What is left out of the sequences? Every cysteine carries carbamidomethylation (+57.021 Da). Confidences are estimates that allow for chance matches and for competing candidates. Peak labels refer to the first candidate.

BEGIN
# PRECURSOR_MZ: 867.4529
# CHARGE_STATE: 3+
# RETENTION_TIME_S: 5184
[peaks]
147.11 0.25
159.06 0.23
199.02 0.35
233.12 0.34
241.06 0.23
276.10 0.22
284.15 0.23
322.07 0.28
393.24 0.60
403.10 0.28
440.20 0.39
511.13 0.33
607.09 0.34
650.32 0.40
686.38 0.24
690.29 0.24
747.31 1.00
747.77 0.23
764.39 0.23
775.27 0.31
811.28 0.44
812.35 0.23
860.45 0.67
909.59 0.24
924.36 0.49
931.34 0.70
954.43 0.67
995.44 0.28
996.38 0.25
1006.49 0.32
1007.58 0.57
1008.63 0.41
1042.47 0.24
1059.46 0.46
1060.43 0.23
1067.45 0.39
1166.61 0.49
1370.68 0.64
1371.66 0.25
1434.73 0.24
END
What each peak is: 954.43 b8+ | 393.24 y3+ | 1166.61 b10+ | 924.36 y8+ | 811.28 y7+ | 1067.45 b9+ | 607.09 y5+ | 995.44 y9+ | 322.07 y2+ | 1434.73 y13+ | 812.35 y7+ isotope | 276.10 b2+
Proposed peptide: FKVEESYALVPTLQALGM[+15.9949]VDAFR
Assignment confidence: probable
Chemical formula: C119H186N28O35S
Calculated monoisotopic mass: 2599.3356 Da
Error: +0.5 ppm
Share of listed intensity explained: 31%
Cleavages seen: 10 of 22
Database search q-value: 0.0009
Measured neutral mass: 2599.337 Da

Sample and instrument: The enzyme used for digestion was trypsin. Precursors were fragmented using HCD. Fragment tolerance: 0.5 m/z.